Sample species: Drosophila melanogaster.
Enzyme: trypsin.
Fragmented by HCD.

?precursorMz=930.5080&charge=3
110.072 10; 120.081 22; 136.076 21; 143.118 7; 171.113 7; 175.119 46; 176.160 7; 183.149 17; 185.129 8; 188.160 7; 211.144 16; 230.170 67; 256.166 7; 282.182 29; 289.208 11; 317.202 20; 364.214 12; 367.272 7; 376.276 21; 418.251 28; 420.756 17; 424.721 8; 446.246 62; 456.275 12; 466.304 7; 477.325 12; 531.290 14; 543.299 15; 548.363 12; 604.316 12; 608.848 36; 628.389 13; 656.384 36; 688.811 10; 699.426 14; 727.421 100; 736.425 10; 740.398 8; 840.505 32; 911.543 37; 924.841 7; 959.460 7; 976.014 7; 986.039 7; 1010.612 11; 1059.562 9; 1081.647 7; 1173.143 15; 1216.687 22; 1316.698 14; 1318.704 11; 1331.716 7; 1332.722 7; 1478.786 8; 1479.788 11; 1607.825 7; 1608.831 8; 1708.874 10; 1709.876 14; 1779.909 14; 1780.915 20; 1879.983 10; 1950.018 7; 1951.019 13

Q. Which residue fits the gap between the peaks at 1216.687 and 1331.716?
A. The step is 115.029; aspartate (D) has residue mass 115.027 and matches it.

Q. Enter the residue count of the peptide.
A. It has 21 residues.

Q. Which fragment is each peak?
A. 175.119 = y1 | 531.290 = y4 | 1216.687 = y8 | 608.848 = y8++ | 1331.716 = y9 | 1478.786 = y10 | 1607.825 = y11 | 1708.874 = y12 | 1779.909 = y13 | 1950.018 = y15 | 317.202 = b1 | 446.246 = b2 | 543.299 = b3 | 656.384 = b4 | 727.421 = b5 | 840.505 = b6 | 911.543 = b7 | 1010.612 = b8 | 1081.647 = b9 | 289.208 = a1 | 418.251 = a2 | 628.389 = a4 | 699.426 = a5 | 924.841 = prec-NH3+++ | 143.118 = internal AV-CO | 171.113 = internal AV | 183.149 = internal PL-CO | 185.129 = internal LA | 211.144 = internal PL | 256.166 = internal AIA | 282.182 = internal PLA | 466.304 = internal PLAIA | 120.081 = imm(F) | 230.170 = tag ion | 1332.722 = y9 13C | 1479.788 = y10 13C | 1608.831 = y11 13C | 1709.876 = y12 13C | 1780.915 = y13 13C | 1951.019 = y15 13C

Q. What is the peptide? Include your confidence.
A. [+229.1629]-SEPLAIAVATEFDAQK[+229.1629]ENIER (confidence 0.99)

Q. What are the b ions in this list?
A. b1, b2, b3, b4, b5, b6, b7, b8 and b9.